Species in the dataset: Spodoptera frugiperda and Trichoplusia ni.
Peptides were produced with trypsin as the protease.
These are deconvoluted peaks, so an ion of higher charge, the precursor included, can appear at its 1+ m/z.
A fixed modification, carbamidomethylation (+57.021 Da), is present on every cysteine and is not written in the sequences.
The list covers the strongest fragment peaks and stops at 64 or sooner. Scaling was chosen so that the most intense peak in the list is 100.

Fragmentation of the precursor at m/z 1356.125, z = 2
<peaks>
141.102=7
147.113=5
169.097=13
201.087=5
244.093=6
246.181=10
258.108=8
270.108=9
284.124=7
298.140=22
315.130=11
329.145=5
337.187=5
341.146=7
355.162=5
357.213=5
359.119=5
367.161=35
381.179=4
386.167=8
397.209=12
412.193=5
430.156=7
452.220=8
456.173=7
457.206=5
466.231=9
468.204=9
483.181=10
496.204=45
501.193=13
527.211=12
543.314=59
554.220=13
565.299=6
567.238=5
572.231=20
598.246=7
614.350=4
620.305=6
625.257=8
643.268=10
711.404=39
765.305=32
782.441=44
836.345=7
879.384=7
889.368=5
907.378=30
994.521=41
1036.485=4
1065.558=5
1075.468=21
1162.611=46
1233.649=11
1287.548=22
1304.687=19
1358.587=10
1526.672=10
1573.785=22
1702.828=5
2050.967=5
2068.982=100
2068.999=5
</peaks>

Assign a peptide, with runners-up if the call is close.
AADGGEAAPPGDEPGDAAPAPDAPAPAEVK (near certain, 99%)

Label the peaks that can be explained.
  141.102 int(AP-CO)
  147.113 y1
  169.097 int(AP)
  201.087 int(EA)
  244.093 int(ADG)
  246.181 y2
  258.108 b3
  270.108 int(PGD)
  284.124 int(EPG)
  298.140 int(PAE)
  315.130 b4
  329.145 int(GEAA)
  337.187 int(AAPP)
  341.146 int(PGDA)
  355.162 int(DAAP)
  357.213 y3-H2O
  359.119 int(DGGE)
  367.161 int(PPGD)
  381.179 int(PAPD)
  397.209 int(PAEV)
  466.231 int(PAPAE)
  483.181 b6-H2O
  496.204 int(PPGDE)
  501.193 b6
  543.314 y5
  554.220 b7-H2O
  565.299 int(PAPAEV)
  572.231 b7
  614.350 y6
  625.257 b8-H2O
  643.268 b8
  711.404 y7
  782.441 y8
  994.521 y10
  1065.558 y11
  1162.611 y12
  1233.649 y13
  1304.687 y14
  1573.785 y17
  1702.828 y18
  2050.967 y22-H2O
  2068.982 y22

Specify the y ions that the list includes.
y1, y2, y5, y6, y7, y8, y10, y11, y12, y13, y14, y17, y18 and y22.

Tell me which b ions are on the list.
b3, b4, b6, b7 and b8.